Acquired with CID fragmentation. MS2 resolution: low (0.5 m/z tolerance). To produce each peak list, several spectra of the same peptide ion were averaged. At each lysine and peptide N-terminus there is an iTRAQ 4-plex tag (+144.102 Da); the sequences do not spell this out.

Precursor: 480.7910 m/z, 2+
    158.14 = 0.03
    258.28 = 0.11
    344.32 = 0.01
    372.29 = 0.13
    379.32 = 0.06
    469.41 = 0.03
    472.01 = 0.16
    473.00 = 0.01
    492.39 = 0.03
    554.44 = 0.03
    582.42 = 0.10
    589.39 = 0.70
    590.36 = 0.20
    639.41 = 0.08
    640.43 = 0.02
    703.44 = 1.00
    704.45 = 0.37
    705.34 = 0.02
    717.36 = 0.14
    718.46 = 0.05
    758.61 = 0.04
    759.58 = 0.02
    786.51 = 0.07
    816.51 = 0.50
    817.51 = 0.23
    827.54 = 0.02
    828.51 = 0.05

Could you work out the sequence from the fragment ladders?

Charge 2+ and m/z 480.7910 put the neutral mass of the precursor at 959.567 Da.

Reading the y ions from the C-terminus, with water plus a proton (19.018) as the start:
y? 379.32: +360.30 = a stretch that the mass alone does not identify
y? 492.39: +113.07 = L/I
y? 589.39: +97.00 = P
y? 703.44: +114.05 = N
The last y ion falls 257.13 short of MH+, which corresponds to L/I with the terminal +144.10

From the N-terminus, the b series, with one proton (1.007) as its origin:
b1 258.28: +257.27 = L/I with the terminal +144.10
b2 372.29: +114.01 = N
b3 469.41: +97.12 = P
b4 582.42: +113.01 = L/I
b5 639.41: +56.99 = G
b6 786.51: +147.10 = F
Delta mass, final b ion to full peptide (MH+ minus water): 156.05 = R

Match = INPLGFR, mass (calc.) = 959.567 Da. Caveat: nothing in these steps tells L from I.

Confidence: firm
Annotated peaks:
y(3)+: 379.32
y(4)+: 492.39
y(5)+: 589.39
y(6)+: 703.44
b(1)+: 258.28
b(2)+: 372.29
b(3)+: 469.41
b(4)+: 582.42
b(5)+: 639.41
b(6)+: 786.51
y(1)-NH3+: 158.14
a(2)+: 344.32
a(4)+: 554.44
a(6)+: 758.61
p-H2O++: 472.01
y(5)+ isotope: 590.36
b(5)+ isotope: 640.43
y(6)+ isotope: 704.45